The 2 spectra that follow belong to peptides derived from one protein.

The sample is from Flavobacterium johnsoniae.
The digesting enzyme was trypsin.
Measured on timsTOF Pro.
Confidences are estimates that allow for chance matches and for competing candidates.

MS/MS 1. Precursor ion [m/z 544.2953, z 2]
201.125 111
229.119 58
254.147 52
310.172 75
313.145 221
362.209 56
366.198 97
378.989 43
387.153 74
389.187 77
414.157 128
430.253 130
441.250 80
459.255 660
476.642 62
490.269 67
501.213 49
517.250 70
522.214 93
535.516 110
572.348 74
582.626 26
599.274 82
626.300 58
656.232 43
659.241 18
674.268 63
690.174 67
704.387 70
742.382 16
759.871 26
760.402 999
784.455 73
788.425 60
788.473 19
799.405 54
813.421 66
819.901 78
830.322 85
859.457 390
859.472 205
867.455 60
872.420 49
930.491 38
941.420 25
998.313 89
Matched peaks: 362.209 y4, 459.255 y5, 572.348 y6, 760.402 y8, 859.472 y9, 229.119 b2, 441.250 y5-H2O, 742.382 y8-H2O, 310.172 b3-H2O, 201.125 a2
What it could be:
#1 DLVGMIPGASK	confident, 99%

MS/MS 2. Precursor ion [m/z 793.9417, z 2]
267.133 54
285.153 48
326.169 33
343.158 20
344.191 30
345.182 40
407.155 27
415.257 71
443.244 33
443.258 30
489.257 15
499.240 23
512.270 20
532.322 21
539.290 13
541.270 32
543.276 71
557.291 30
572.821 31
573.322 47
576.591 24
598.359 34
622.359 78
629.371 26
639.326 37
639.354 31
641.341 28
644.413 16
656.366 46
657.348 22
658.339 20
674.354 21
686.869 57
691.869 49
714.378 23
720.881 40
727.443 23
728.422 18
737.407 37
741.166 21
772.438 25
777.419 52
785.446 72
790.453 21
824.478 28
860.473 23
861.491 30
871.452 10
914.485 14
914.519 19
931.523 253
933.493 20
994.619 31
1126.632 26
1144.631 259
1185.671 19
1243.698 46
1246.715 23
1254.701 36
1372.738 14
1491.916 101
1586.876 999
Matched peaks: 644.413 y5, 860.473 y7, 931.523 y8, 1144.631 y10, 572.821 y10++, 1243.698 y11, 622.359 y11++, 1372.738 y12, 686.869 y12++, 737.407 y13++, 443.244 b4, 557.291 b5, 656.366 b6, 657.348 b12++, 727.443 y6-H2O, 728.422 y6-NH3, 914.485 y8-NH3, 1126.632 y10-H2O, 326.169 b3-H2O, 539.290 b5-H2O, 639.326 b6-NH3, 415.257 a4, 1586.876 precursor, 285.153 internal-NVA, 343.158 internal-EVN
What it could be:
#1 ITEVNVADTLKEVR	confident, 99%

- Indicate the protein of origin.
  Signal recognition particle protein (ffh, A0A1M5KVF0).

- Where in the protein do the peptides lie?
  ITEVNVADTLKEVR (22-35), DLVGMIPGASK (347-357).

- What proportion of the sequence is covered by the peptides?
  They account for 25 of the protein's 450 residues (6%).